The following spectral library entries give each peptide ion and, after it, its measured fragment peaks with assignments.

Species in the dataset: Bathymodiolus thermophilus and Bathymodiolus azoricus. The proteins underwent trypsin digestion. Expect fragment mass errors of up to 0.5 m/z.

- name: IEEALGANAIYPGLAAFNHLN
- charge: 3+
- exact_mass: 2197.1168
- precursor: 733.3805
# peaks
435.61 ... 69
442.42 ... 40
461.90 ... 40
491.95 ... 50 b10++
498.41 ... 41
519.18 ... 44
527.46 ... 304 y10++
557.40 ... 48
608.94 ... 206 y11++
644.40 ... 180 y5+
645.46 ... 195
651.79 ... 103
680.10 ... 50
684.47 ... 57 b7+
686.00 ... 58
689.27 ... 66
693.18 ... 47
696.12 ... 60
696.99 ... 48
706.89 ... 120 b14++
713.29 ... 48
715.41 ... 205 y6+
716.56 ... 108 y6+ M+1
717.44 ... 72
719.03 ... 42
720.15 ... 42
721.37 ... 54
722.06 ... 52
724.21 ... 133
742.63 ... 125 b15++
758.55 ... 60
761.35 ... 50
778.07 ... 142 b16++
786.52 ... 184 y7+
787.47 ... 50 y7+ M+1
822.33 ... 147 y16++
841.78 ... 71
851.35 ... 99 b17++ or b9-H2O+
852.26 ... 51
853.14 ... 57
867.96 ... 39
869.53 ... 78 b9+
873.67 ... 43
878.91 ... 57
915.19 ... 40
965.56 ... 69 b10-NH3+
977.29 ... 75
979.09 ... 51
982.58 ... 294 b10+
983.57 ... 58 b10+ M+1
998.93 ... 49
1025.39 ... 78
1033.64 ... 1000 b20++
1034.52 ... 249
1036.30 ... 57
1053.61 ... 191 y10+
1054.47 ... 162 y10+ M+1
1128.61 ... 43 b11-NH3+
1145.58 ... 157 b11+
1146.66 ... 75 b11+ M+1
1216.58 ... 41 y11+
1218.76 ... 43
1264.74 ... 42
1299.66 ... 46 b13+
END
Conf.: 99%